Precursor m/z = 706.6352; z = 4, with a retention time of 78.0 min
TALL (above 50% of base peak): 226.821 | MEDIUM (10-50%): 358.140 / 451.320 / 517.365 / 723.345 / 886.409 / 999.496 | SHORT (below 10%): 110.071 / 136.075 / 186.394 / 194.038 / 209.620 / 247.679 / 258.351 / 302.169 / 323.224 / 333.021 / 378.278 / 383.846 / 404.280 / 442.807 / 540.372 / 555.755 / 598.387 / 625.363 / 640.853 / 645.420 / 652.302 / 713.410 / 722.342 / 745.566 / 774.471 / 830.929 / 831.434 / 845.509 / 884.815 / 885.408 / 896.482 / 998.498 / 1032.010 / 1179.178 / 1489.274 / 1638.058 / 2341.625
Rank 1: [+304.2071]-VIQEAM[+15.9949]DAEK[+304.2071]EELDFK[+304.2071], probability 99%
Modified residues: a TMTpro tag on the N-terminus, oxidation on M6, a TMTpro tag on K10 and a TMTpro tag on K16 | Theoretical neutral mass: 2822.5193 Da | Mass error: -2.7 ppm | Intensity explained: 16% | Bond coverage: 8 of 15 | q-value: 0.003 | Source protein: Putative N6-adenine-specific DNA methylase (Bd0946, Q6MPB2) | Precursor neutral mass: 2822.512 Da
Ion assignments:
- y1, 451.320
- y2, 598.387
- y3, 713.410
- b1, 404.280
- b2, 517.365
- b3, 645.420
- b4, 774.471
- b5, 845.509

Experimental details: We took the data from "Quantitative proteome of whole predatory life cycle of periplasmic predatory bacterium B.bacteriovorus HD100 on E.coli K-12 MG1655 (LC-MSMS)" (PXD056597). The biological material was derived from Bdellovibrio bacteriovorus HD100. Conditions of this sample: strain: HD100 and K-12 MG1655; material: cell pellet; genotype: wild type; medium: Ca/HEPES buffer. The sample was digested using trypsin. Measured on Orbitrap Fusion Lumos.